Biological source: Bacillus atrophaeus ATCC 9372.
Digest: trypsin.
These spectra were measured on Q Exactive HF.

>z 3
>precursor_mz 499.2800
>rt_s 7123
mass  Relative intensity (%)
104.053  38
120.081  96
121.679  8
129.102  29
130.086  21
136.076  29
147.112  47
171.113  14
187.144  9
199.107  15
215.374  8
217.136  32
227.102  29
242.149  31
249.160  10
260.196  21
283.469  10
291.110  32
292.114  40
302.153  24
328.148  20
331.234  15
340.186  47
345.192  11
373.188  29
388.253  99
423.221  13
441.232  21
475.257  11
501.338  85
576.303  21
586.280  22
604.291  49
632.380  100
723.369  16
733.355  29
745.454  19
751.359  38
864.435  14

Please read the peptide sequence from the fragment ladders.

The precursor at m/z 499.2800 with charge 3+ has a neutral mass of 1494.818 Da.

From a start of water plus a proton (19.018), the y ions read from the C-terminal end:
y1 147.112: +128.094 = K
y2 260.196: +113.084 = L/I
y3 331.234: +71.038 = A
y4 388.253: +57.019 = G
y5 501.338: +113.085 = L/I
y6 632.380: +131.042 = M
y7 745.454: +113.074 = L/I
Last y ion to whole peptide (MH+): 750.37 = residues not identified by this step

From the N-terminus, the b series, with one proton (1.007) as its origin:
b2 199.107: +198.100 = a gap that could be P + T
b3 328.148: +129.041 = E
b4 441.232: +113.084 = L/I
b5 604.291: +163.059 = Y
b6 751.359: +147.068 = F
b7 864.435: +113.076 = L/I

That gives (198.100 Da)ELYFLMLGALK; these steps do not settle the rest. Mass does not tell L from I, so L stands for either.

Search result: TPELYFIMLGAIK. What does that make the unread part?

TP accounts for the 198.100 gap (calc. 198.100).
Whole peptide: calculated 1494.816 Da, measured 1494.818.

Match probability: 0.99
Fragment matches: [(147.112, "y1"), (260.196, "y2"), (331.234, "y3"), (388.253, "y4"), (501.338, "y5"), (632.380, "y6"), (745.454, "y7"), (199.107, "b2"), (328.148, "b3"), (441.232, "b4"), (604.291, "b5"), (751.359, "b6"), (864.435, "b7"), (129.102, "y1-H2O"), (130.086, "y1-NH3"), (423.221, "b4-H2O"), (586.280, "b5-H2O"), (733.355, "b6-H2O"), (171.113, "a2"), (576.303, "a5"), (723.369, "a6"), (227.102, "int. PE"), (242.149, "int. LGA"), (302.153, "int. MLG"), (340.186, "int. PEL"), (373.188, "int. MLGA"), (104.053, "Imm-M"), (120.081, "Imm-F"), (136.076, "Imm-Y")]